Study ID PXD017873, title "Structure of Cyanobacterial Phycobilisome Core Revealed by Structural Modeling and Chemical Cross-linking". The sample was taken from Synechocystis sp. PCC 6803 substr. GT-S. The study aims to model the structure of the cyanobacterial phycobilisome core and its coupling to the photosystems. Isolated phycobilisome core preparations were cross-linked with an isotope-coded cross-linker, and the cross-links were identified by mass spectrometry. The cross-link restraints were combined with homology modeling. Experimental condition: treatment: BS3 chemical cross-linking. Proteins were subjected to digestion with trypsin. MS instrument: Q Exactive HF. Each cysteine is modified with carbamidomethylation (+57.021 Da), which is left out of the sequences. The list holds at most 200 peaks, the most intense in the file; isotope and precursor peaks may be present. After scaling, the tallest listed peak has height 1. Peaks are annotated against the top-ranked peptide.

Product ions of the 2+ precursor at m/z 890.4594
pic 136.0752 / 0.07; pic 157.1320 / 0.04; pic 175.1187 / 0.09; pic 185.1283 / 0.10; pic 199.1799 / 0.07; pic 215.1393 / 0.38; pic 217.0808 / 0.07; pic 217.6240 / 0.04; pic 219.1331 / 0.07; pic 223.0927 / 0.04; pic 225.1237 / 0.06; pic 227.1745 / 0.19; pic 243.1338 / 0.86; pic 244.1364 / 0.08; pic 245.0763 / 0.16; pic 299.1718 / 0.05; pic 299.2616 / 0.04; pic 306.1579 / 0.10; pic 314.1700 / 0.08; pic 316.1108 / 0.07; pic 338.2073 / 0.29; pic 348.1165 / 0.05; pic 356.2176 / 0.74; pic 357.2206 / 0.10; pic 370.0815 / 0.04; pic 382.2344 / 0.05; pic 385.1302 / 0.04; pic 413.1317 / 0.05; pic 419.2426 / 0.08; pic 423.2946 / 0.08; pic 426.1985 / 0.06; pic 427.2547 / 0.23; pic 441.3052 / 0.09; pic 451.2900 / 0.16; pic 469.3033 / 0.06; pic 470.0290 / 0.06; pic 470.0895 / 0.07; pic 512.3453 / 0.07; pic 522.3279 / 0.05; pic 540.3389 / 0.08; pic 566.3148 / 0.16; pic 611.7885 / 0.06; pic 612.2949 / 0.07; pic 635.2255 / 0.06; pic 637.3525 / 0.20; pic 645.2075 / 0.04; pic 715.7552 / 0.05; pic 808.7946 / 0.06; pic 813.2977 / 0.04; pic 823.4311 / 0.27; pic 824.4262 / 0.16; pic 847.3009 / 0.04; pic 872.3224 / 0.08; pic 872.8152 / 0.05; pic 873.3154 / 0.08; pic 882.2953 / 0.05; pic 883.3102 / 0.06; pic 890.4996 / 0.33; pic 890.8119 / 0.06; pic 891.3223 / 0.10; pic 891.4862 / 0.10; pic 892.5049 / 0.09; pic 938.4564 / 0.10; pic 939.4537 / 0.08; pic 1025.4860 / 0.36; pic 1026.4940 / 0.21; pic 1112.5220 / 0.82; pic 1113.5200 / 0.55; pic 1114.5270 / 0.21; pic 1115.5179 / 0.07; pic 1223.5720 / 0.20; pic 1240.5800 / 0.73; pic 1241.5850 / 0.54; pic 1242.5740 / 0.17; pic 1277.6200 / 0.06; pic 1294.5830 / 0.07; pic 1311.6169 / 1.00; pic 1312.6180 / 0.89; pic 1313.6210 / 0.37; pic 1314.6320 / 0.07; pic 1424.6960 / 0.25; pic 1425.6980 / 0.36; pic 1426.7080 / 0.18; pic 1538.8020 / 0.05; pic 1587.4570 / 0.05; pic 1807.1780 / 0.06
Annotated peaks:
175.1187 y1
306.1579 y2
419.2426 y3
566.3148 y4
637.3525 y5
823.4311 y6
938.4564 y7
1025.4860 y8
1112.5220 y9
1240.5800 y10
1311.6169 y11
1424.6960 y12
243.1338 b2
356.2176 b3
469.3033 b4
540.3389 b5
611.7885 y10-H2O++
1294.5830 y11-NH3
225.1237 b2-H2O
338.2073 b3-H2O
451.2900 b4-H2O
522.3279 b5-H2O
215.1393 a2
441.3052 a4
512.3453 a5
157.1320 LA-CO internal
185.1283 LA internal
199.1799 LL-CO internal
227.1745 LL internal
244.1364 b2 M+1
357.2206 b3 M+1
612.2949 y10-H2O++ M+1
939.4537 y7 M+1
1026.4940 y8 M+1
1113.5200 y9 M+1
1114.5270 y9 M+2
1241.5850 y10 M+1
1312.6180 y11 M+1
1313.6210 y11 M+2
1314.6320 y11 M+3
1425.6980 y12 M+1
1426.7080 y12 M+2
Best candidate: ELLLAQSSDWAFIMR
Assignment confidence: 99%
Molecular formula: C81H126N20O23S
Precursor error: +1.0 ppm
Share of listed intensity explained: 76%
Backbone bonds with an ion: 13 of 14
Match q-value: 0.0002
Organism: Synechocystis sp.
Order not fixed by the main ion series: E1-L2